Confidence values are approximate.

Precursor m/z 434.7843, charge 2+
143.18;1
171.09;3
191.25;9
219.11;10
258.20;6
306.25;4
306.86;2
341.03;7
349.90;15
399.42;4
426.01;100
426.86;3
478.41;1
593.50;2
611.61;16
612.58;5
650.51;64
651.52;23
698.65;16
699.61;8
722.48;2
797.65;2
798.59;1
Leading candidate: GLSPLLLR [highly likely]
Modified residues: none
Formula: C40H73N11O10
Monoisotopic mass: 867.5542 Da
Error: -0.2 ppm
Share of listed intensity explained: 60%
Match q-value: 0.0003
Protein match: Beta-glucuronidase C-terminal domain-containing protein (SELMODRAFT_105931, D8S0W9)
Measured neutral mass: 867.554 Da
Assignments:
143.18	a2
171.09	b2
258.20	b3
306.25	y5^2
341.03	y6-H2O^2
349.90	y6^2
426.01	p-H2O^2
593.50	y5-H2O
611.61	y5
612.58	y5 M+1
698.65	y6
699.61	y6 M+1

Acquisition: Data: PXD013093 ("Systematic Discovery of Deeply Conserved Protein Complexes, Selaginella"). Source organism: Selaginella moellendorffii. Conditions of this sample: run type: fraction series; material: green tissue; extract: native protein extract, size exclusion chromatography; fraction: SEC fraction 30. Digestion protease: trypsin. Instrument | Orbitrap Fusion Lumos. Expect fragment mass errors of up to 0.5 m/z.